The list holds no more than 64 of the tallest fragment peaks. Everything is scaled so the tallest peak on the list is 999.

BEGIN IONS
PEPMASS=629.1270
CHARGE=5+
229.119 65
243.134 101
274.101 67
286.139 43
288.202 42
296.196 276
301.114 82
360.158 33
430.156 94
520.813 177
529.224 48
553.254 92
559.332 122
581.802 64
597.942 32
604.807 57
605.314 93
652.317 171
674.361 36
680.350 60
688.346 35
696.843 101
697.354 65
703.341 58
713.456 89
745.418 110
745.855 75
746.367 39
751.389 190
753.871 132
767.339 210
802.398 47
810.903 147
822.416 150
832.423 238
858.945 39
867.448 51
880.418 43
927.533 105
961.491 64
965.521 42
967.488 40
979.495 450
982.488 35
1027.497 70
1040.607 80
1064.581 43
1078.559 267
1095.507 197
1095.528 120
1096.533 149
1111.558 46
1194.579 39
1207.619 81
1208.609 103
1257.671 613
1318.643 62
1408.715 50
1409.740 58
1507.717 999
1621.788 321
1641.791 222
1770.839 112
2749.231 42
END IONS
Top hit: LTVPGNHFVVASGELIN(+0.98)GQEVFSADHFKK - good
Mods: deamidation on N17
Calculated monoisotopic mass: 3140.5931 Da
Share of listed intensity explained: 48%
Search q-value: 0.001
Measured neutral mass: 3140.599 Da
Order not shown by the fragments: L1-V9, A11-E14, G18-Q19, S23-A24, H26-K29
Peak labels: 559.33 (y4+), 674.36 (y5+), 832.42 (y7+), 979.50 (y8+), 1078.56 (y9+), 1207.62 (y10+), 696.84 (y12++), 1507.72 (y13+), 810.90 (y14++), 867.45 (y15++), 965.52 (b9+), 1064.58 (b10+), 1408.72 (b14+), 961.49 (y8-H2O+), 1318.64 (y11-NH3+), 688.35 (y12-NH3++), 745.86 (y13-NH3++), 802.40 (y14-NH3++), 858.95 (y15-NH3++), 296.20 (b3-H2O+), 229.12 (internal IN(+0.98)), 243.13 (internal EL), 274.10 (internal SGE), 286.14 (internal IN(+0.98)G), 301.11 (internal N(+0.98)GQ), 430.16 (internal N(+0.98)GQE), 652.32 (internal PGNHFV)

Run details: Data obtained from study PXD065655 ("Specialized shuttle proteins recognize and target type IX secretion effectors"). Sample origin: Flavobacterium johnsoniae. Sample conditions: strain: CJ1827 (streptomycin-resistant derivative of ATCC 17061); material: cell lysate; medium: Casitone Yeast Extract (CYE); extract: anti-GFP co-immunoprecipitation after DSSO cross-linking. Peptides were generated by digestion with trypsin. The measurements were made on Q Exactive Plus. The software merged each recognised isotope cluster into one peak at charge 1.